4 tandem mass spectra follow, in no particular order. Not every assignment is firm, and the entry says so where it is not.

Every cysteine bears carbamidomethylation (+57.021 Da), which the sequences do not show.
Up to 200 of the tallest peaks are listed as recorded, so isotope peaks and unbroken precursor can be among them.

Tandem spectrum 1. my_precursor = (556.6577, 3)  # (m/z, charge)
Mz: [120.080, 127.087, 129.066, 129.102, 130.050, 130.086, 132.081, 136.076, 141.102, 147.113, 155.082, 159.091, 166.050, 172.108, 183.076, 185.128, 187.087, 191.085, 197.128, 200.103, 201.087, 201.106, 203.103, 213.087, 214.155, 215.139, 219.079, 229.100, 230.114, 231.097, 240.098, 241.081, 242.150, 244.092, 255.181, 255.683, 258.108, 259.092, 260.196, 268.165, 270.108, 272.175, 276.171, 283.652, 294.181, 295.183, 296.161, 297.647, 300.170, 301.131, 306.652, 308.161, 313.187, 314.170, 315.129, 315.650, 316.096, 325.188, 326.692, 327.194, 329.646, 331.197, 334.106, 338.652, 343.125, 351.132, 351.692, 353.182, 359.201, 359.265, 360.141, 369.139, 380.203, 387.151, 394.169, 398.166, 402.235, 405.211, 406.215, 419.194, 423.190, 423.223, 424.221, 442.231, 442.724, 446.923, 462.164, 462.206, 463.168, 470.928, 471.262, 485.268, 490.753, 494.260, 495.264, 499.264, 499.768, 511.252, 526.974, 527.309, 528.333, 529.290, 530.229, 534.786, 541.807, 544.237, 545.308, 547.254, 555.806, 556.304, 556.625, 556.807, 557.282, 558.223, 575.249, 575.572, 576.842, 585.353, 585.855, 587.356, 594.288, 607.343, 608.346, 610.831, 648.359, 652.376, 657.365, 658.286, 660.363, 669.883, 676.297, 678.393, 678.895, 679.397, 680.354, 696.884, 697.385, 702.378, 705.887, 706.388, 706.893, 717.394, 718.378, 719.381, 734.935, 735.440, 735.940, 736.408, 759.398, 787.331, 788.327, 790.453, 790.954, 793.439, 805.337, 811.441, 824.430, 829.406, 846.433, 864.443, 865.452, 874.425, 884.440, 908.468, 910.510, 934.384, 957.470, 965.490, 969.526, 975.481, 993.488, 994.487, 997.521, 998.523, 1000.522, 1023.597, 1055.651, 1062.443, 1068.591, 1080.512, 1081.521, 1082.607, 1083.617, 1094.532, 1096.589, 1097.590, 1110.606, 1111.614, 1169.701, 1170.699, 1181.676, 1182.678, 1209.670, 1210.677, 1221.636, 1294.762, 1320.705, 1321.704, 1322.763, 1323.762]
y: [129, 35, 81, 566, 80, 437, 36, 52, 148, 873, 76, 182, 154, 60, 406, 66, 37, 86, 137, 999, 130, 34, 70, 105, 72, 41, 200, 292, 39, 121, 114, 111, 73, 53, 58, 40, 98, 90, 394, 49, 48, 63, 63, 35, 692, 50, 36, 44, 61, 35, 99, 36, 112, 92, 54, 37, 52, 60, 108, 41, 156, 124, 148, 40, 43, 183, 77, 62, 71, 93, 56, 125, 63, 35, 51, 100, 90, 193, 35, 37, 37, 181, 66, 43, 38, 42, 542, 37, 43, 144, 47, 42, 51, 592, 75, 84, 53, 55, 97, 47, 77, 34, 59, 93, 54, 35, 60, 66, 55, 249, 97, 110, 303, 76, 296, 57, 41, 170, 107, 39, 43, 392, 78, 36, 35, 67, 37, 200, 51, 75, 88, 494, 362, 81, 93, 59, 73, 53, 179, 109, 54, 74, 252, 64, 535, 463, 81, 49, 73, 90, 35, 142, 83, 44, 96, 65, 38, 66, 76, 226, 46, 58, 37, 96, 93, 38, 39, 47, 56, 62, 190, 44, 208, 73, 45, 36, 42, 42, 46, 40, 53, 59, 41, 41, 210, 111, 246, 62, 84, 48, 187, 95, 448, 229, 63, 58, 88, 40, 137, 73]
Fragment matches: 147.113 (y1 +K); 260.196 (y2 +I); 359.265 (y3 +V); 1055.651 (y10); 528.333 (y10^2+); 1169.701 (y11 +N); 585.353 (y11^2+); 678.393 (y12^2+ +W); 734.935 (y13^2+ +L); 200.103 (b2 +AQ); 313.187 (b3 +L); 499.264 (b4 +W); 129.102 (y1-18); 130.086 (y1-17); 576.842 (y11-17^2+); 669.883 (y12-17^2+); 790.453 (y14-17^2+); 183.076 (b2-17); 296.161 (b3-17); 172.108 (a2); 159.091 (immonium W); 201.106 (b2 isotope); 585.855 (y11^2+ isotope); 678.895 (y12^2+ isotope); 679.397 (y12^2+ 2nd isotope); 735.440 (y13^2+ isotope); 735.940 (y13^2+ 2nd isotope); 790.954 (y14-17^2+ isotope); 1170.699 (y11 isotope)
Top hit: AQLWNTGPRTAIVIK [0.98]

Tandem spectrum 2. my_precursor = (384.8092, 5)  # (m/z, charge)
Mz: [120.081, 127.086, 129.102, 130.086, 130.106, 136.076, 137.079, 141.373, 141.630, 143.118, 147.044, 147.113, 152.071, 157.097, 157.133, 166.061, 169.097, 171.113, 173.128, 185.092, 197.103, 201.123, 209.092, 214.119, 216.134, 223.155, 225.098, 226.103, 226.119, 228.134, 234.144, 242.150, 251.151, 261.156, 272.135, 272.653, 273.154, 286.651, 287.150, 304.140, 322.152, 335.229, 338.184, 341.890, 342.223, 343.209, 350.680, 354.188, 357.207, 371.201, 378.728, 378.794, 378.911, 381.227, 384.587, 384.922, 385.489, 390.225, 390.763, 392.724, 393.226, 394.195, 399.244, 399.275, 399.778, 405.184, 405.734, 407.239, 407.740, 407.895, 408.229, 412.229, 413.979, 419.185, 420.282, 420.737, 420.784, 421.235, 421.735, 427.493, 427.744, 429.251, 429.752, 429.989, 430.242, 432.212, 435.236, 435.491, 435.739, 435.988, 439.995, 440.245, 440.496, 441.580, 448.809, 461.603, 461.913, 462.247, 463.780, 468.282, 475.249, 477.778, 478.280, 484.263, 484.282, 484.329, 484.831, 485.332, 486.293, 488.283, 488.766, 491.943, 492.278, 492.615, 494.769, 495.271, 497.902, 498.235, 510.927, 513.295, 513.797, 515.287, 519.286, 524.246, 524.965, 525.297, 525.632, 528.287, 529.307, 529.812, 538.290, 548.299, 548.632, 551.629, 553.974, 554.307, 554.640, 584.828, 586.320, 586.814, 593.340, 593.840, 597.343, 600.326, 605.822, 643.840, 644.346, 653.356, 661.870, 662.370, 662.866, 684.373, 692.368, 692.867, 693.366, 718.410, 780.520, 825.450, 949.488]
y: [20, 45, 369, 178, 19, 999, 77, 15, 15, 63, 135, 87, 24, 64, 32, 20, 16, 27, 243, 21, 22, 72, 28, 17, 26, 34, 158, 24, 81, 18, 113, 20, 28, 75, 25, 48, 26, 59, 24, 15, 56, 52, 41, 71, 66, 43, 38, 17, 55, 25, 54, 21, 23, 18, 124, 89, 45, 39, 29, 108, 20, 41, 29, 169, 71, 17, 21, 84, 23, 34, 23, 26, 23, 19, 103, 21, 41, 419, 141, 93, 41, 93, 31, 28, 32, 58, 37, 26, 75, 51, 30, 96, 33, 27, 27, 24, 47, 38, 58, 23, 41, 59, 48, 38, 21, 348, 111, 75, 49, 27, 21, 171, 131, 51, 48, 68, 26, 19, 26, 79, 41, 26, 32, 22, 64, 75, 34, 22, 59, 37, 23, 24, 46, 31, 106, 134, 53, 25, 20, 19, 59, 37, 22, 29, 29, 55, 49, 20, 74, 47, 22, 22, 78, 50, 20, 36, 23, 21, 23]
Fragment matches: 147.113 (y1 +K); 261.156 (y2 +N); 488.283 (y4 +NI); 429.251 (y7^2+ +NRV); 529.307 (y9^2+ +SL); 593.340 (y10^2+ +Q); 661.870 (y11^2+ +H); 441.580 (y11^3+); 718.410 (y12^2+ +I); 524.965 (y13^3+ +H); 553.974 (y14^3+ +S); 586.320 (y15^3+ +P); 432.212 (b7^2+); 129.102 (y1-18); 130.086 (y1-17); 420.737 (y7-17^2+); 584.828 (y10-17^2+); 653.356 (y11-17^2+); 304.140 (internal-PSH-18); 322.152 (internal-PSH); 338.184 (internal-SHI); 435.236 (internal-PSHI); 484.263 (internal-NRVN); 136.076 (immonium Y); 130.106 (y1-18 isotope); 137.079 (immonium Y isotope); 429.752 (y7^2+ isotope); 525.297 (y13^3+ isotope); 525.632 (y13^3+ 2nd isotope); 529.812 (y9^2+ isotope); 554.307 (y14^3+ isotope); 554.640 (y14^3+ 2nd isotope); 593.840 (y10^2+ isotope); 662.370 (y11^2+ isotope); 662.866 (y11^2+ 2nd isotope)
Top hit: YPSHIHQSLNRVNINK [0.98]

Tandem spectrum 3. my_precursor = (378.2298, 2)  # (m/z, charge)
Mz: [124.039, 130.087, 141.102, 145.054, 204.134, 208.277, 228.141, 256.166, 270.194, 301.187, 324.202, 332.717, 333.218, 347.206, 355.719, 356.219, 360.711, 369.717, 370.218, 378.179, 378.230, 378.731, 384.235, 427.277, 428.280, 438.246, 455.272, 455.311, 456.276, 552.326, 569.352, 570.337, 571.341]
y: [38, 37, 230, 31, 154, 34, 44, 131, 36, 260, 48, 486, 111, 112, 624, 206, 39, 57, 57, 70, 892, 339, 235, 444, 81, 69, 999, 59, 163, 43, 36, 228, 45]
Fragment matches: 204.134 (y2 +GK); 301.187 (y3 +P); 384.235 (b4); 455.272 (b5 +A); 228.141 (b5^2+); 552.326 (b6 +P); 130.087 (y1-17); 438.246 (b5-17); 427.277 (a5); 369.717 (p-17^2+); 378.230 (p^2+); 378.731 (p^2+ isotope); 428.280 (a5 isotope); 456.276 (b5 isotope)
Top hit: AGRVAPGK [0.45]

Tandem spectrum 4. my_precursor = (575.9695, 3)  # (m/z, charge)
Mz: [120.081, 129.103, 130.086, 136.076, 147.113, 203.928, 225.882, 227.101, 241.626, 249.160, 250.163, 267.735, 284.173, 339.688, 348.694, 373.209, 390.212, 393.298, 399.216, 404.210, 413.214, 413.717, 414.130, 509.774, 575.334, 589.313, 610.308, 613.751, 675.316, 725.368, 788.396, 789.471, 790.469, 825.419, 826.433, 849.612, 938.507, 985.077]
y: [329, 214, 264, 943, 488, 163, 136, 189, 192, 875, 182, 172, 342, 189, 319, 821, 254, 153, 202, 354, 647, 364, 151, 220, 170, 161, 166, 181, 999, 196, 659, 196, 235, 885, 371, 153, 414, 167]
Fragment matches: 147.113 (y1 +K); 373.209 (y3 +PE); 675.316 (y6 +GNM); 788.396 (y7 +L); 241.626 (b4^2+); 348.694 (b6^2+ +LT); 825.419 (b7 +E); 413.214 (b7^2+); 938.507 (b8 +L); 129.103 (y1-18); 130.086 (y1-17); 339.688 (b6-18^2+); 404.210 (b7-18^2+); 227.101 (internal-PE); 413.717 (b7^2+ isotope)
Top hit: HRSTLTELLGNMPEK [0.98]

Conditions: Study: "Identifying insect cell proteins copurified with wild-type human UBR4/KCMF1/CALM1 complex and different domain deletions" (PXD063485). Material from Trichoplusia ni was analysed. Sample details: strain: High Five cells; material: purified recombinant human UBR4/KCMF1/CALM1 complex with copurified insect proteins; extract: HisTrap affinity and size-exclusion purification. Protein cleavage by trypsin. Tandem mass spectra were obtained on Orbitrap Exploris 480 by means of HCD fragmentation.